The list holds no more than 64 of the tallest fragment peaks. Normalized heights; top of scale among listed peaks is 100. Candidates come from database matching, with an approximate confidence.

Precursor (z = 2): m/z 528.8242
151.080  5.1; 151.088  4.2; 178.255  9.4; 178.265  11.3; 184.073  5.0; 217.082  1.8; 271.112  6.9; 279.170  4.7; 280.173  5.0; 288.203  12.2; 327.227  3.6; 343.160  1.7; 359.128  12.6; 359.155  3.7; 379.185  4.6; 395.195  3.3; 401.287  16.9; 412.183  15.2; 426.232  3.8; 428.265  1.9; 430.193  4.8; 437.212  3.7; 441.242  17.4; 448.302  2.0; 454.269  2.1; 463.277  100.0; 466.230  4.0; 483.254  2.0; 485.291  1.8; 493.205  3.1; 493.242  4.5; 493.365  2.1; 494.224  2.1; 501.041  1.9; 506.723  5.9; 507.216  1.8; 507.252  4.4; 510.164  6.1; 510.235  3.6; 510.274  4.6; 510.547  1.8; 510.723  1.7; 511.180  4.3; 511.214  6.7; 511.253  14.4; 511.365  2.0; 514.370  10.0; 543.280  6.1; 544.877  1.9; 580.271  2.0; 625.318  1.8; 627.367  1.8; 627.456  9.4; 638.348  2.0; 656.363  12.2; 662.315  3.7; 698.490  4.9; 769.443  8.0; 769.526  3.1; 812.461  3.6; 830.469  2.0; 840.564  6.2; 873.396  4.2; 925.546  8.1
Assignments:
| m/z | ion |
|---|---|
| 288.203 | y2 |
| 401.287 | y3 |
| 514.370 | y4 |
| 627.456 | y5 |
| 698.490 | y6 |
| 769.526 | y7 |
| 840.564 | y8 |
| 217.082 | b2 |
| 359.155 | b4 |
| 430.193 | b5 |
| 543.280 | b6 |
| 656.363 | b7 |
| 769.443 | b8 |
| 925.546 | b9 |
| 463.277 | b9 2+ |
| 412.183 | b5-H2O |
| 638.348 | b7-H2O |
| 454.269 | b9-H2O 2+ |
| 343.160 | EAAA internal |
Suggested sequence: SEAAALLIRL
Confidence: 0.99
PTMs: none
Formula: C47H85N13O14
Precursor mass error: -0.0 ppm
Source protein: Trafficking protein particle complex subunit 8 (TRAPPC8, Q9Y2L5)
Location: 520-529
Protein's organism: Homo sapiens
Measured neutral mass: 1055.634 Da
Residues whose order the peaks leave open: S1-E2
Likely also present: SELFNATQF, charge 2, m/z 528.75; its peaks: y3 395.195, y4 466.230, y5 580.271, b6 662.315

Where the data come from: The sample originates from Homo sapiens. Sample conditions: material: brain tumor tissue; clinical group: medulloblastoma; extract: HLA class I immunoprecipitation (W6/32). The workflow contained no protease digestion step. Fragment spectra were generated by CID and measured on Orbitrap Fusion Lumos.